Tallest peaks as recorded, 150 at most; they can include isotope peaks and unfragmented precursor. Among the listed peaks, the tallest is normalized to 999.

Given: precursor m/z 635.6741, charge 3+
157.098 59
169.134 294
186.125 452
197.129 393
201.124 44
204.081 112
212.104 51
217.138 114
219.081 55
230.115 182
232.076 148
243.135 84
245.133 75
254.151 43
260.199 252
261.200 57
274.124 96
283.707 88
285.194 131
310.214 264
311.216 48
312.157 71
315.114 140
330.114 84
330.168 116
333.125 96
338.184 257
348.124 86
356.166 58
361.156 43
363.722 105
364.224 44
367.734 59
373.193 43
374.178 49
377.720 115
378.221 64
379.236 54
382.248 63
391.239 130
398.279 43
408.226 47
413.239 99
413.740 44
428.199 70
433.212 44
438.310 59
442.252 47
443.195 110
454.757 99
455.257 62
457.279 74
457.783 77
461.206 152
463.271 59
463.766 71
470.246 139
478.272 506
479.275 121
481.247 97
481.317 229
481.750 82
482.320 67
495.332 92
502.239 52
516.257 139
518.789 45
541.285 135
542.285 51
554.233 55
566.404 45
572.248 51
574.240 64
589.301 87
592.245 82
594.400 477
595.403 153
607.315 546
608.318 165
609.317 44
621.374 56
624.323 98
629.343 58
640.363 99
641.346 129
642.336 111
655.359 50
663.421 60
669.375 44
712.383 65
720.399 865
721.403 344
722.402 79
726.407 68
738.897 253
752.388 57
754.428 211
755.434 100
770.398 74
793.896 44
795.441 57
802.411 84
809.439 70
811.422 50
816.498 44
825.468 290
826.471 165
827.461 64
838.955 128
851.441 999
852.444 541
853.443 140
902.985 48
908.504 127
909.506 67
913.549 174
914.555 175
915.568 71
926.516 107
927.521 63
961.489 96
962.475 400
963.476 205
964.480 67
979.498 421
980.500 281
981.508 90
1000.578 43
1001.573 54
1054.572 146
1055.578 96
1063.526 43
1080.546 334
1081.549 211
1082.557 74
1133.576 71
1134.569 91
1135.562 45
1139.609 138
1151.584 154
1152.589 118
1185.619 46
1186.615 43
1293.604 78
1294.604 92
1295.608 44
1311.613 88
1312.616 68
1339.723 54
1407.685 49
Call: VGKPVIC(+57.02)ATQMLESMIK
ID confidence: very high
Mods: carbamidomethylation on C7; Calculated mass: 1903.9933 Da; Error: +3.7 ppm; Explained intensity: 80%; Bond coverage: 14 of 16; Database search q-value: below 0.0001; Neutral mass: 1904.000 Da
Peak identities:
y7: 851.441
y6: 720.399
y5: 607.315
y7 13C: 852.444
y4: 478.272
b6: 594.400
int. GK: 186.125
y8: 979.498
y8-NH3: 962.475
int. PV: 197.129
y6 13C: 721.403
y9: 1080.546
int. PV-CO: 169.134
b8: 825.468
y8 13C: 980.500
int. PVI: 310.214
y2: 260.199
b5: 481.317
b7: 754.428
y9 13C: 1081.549
y8-NH3 13C: 963.476
int. TQ: 230.115
b8 13C: 826.471
y5 13C: 608.318
y10: 1151.584
b6 13C: 595.403
int. MLES: 461.206
int. C(+57.02)A: 232.076
b10: 1054.572
int. C(+57.02)AT-H2O: 315.114
y7 13C2: 853.443
int. PVIC(+57.02): 470.246
int. PVIC(+57.02)A: 541.285
b3: 285.194
y3: 391.239
b12-NH3++: 641.346
b9-H2O: 908.504
y4 13C: 479.275
y10 13C: 1152.589
int. LES: 330.168
b7++: 377.720
int. ML-CO: 217.138
int. C(+57.02)A-CO: 204.081
int. PVIC(+57.02)AT: 642.336
b9: 926.516
b7 13C: 755.434
b8++: 413.239
b9-H2O++: 454.757
y8-H2O++: 481.247
int. C(+57.02)AT: 333.125
y8-H2O: 961.489
int. IC(+57.02): 274.124
b10 13C: 1055.578
y11-NH3: 1294.604
y10-NH3: 1134.569
y8 13C2: 981.508
y11: 1311.613
y5-H2O: 589.301
int. ESM: 348.124
y14-NH3++: 802.411
int. ESM-H2O: 330.114
int. LE: 243.135
y8-H2O++ 13C: 481.750
y6 13C2: 722.402
y11-H2O: 1293.604
int. ML: 245.133
y9 13C2: 1082.557
y10-H2O: 1133.576
b9++: 463.766
int. LES-H2O: 312.157
y11 13C: 1312.616
y8-NH3 13C2: 964.480
b5 13C: 482.320
b9-H2O 13C: 909.506
b7++ 13C: 378.221
b4: 382.248
b9 13C: 927.521
b9-H2O++ 13C: 455.257
b2: 157.098
int. KPVI: 438.310
int. MLE-H2O: 356.166
y2 13C: 261.200
int. SM: 219.081
int. QMLE: 502.239
int. PVIC(+57.02)A 13C: 542.285
int. TQ-H2O: 212.104
int. MLE: 374.178
y12-NH3: 1407.685
int. PVI 13C: 311.216
b11: 1185.619
a6: 566.404
y10-NH3 13C: 1135.562
b10-H2O++: 518.789
y5 13C2: 609.317
b8++ 13C: 413.740
y11-NH3 13C: 1295.608
b11 13C: 1186.615
int. TQM: 361.156
int. VIC(+57.02): 373.193
y9-NH3: 1063.526

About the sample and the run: Material from Zalophus californianus was analysed. The sample: material: cerebrospinal fluid; setting: stranded animals in rehabilitation, collected post-mortem. Enzymatic digestion was performed using trypsin. Data acquired on Orbitrap Fusion Lumos.